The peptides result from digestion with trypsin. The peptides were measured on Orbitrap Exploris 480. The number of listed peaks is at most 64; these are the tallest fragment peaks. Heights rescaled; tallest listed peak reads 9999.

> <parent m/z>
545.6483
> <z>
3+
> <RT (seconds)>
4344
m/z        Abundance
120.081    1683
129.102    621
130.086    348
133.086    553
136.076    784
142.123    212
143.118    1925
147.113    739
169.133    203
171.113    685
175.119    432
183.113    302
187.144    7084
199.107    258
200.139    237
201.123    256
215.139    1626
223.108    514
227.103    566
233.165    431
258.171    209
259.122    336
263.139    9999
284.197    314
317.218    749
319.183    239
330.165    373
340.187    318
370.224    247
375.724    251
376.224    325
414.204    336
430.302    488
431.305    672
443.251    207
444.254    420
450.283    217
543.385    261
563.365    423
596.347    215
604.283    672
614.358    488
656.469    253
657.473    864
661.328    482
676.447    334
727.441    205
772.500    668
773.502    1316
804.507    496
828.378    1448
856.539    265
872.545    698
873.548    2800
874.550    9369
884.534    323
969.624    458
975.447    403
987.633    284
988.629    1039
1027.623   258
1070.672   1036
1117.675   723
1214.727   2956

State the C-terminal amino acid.
R, arginine.

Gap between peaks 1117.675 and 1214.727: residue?
Peak-to-peak difference 97.052; matches proline (P), residue mass 97.053.

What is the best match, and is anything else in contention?
GISYPELAQLIFKR
Certainty: near certain

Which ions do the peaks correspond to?
y1+ 175.119, y3+ 450.283, y4+ 563.365, y5+ 676.447, y6+ 804.507, y8+ 988.629, y9+ 1117.675, y10+ 1214.727, b2+ 171.113, a2+ 143.118, F immonium 120.081, Y immonium 136.076

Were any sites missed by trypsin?
After K13; 1 in total.

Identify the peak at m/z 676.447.
The signal at m/z 676.447 corresponds to y5+, namely the last 5 residues (LIFKR), charge 1+.

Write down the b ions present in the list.
b2.